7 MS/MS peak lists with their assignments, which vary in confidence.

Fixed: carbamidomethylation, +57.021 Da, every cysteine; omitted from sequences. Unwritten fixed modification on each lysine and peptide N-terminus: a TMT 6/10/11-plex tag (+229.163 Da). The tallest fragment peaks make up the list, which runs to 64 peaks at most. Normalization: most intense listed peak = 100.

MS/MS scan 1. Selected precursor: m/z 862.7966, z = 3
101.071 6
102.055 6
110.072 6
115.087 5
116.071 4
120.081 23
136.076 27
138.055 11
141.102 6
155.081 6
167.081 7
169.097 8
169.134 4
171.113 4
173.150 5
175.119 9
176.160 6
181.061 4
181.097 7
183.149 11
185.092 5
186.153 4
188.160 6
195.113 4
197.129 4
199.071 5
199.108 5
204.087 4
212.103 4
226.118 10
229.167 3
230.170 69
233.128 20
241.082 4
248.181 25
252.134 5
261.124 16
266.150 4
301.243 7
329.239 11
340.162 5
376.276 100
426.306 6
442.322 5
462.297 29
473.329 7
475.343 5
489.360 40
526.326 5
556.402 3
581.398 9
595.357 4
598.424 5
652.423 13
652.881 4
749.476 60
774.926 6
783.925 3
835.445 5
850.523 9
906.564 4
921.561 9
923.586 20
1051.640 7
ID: unassigned

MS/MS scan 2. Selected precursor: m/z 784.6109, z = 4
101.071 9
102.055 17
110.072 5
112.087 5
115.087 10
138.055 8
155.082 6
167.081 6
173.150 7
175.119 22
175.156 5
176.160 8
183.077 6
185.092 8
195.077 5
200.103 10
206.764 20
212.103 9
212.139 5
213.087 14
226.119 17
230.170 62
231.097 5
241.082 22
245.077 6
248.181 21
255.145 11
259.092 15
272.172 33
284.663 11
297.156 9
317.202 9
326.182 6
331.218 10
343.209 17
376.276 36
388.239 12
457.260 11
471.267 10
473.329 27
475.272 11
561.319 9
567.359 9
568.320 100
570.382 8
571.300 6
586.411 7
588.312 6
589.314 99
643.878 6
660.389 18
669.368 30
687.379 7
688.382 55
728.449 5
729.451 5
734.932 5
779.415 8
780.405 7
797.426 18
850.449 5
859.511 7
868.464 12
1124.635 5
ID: not identified

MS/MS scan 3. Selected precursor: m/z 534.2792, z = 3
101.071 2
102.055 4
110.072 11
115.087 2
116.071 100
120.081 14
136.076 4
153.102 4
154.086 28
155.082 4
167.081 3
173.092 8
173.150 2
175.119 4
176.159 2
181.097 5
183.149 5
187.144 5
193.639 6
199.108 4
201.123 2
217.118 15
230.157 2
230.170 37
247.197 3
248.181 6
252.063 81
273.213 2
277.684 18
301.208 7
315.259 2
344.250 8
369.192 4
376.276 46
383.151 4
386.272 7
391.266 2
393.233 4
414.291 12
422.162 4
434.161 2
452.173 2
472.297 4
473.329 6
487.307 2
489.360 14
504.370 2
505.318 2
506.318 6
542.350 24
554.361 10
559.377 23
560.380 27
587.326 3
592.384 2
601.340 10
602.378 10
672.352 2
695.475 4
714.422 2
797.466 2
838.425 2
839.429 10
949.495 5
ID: not identified

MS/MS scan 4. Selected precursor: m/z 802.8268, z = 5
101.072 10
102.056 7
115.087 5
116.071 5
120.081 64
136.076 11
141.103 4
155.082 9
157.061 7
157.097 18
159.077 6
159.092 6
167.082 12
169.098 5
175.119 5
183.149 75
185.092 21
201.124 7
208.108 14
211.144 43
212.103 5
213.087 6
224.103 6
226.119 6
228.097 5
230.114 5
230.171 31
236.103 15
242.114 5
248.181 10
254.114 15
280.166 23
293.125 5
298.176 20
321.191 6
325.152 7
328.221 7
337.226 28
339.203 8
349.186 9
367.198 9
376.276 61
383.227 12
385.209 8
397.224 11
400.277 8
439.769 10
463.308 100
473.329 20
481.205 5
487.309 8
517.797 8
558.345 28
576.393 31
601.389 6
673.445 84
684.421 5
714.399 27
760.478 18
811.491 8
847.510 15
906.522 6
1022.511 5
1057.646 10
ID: unassigned

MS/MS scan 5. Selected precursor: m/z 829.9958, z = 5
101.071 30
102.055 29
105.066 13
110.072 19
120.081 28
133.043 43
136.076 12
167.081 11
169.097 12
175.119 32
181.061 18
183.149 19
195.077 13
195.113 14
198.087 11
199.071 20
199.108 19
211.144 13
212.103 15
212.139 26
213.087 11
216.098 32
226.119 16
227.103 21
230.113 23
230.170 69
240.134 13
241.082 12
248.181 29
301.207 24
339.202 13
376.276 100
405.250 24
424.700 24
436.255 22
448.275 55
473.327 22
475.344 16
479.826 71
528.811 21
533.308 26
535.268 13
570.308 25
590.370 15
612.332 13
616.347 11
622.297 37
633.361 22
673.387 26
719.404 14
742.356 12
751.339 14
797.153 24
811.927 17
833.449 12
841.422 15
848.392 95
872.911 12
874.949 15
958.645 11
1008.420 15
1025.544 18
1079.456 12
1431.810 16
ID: unassigned

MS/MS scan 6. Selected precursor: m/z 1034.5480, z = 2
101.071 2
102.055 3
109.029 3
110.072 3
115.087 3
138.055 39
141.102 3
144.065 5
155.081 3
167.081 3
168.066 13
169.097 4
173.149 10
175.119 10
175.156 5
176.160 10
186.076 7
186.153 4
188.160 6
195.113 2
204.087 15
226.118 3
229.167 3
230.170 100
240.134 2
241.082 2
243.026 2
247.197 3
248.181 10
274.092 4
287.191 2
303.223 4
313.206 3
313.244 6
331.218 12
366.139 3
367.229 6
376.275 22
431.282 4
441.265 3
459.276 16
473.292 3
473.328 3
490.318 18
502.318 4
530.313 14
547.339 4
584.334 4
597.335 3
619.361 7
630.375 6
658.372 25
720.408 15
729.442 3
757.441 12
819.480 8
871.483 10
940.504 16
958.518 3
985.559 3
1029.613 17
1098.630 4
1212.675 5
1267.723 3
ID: no confident match

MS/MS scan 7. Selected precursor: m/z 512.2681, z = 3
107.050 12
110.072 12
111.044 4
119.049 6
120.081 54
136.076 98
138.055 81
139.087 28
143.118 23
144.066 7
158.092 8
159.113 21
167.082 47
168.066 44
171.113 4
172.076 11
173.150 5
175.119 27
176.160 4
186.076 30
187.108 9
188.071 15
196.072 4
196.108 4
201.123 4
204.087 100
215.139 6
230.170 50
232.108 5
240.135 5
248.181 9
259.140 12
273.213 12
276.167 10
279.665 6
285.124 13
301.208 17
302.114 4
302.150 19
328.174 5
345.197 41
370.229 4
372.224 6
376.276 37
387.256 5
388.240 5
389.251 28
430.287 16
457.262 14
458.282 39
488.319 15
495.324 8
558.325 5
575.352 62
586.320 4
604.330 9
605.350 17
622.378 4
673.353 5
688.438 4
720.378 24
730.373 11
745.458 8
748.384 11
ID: no peptide assigned

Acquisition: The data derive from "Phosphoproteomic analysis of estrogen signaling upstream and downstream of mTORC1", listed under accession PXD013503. Sampled organism(s): Homo sapiens. MS used: Q Exactive.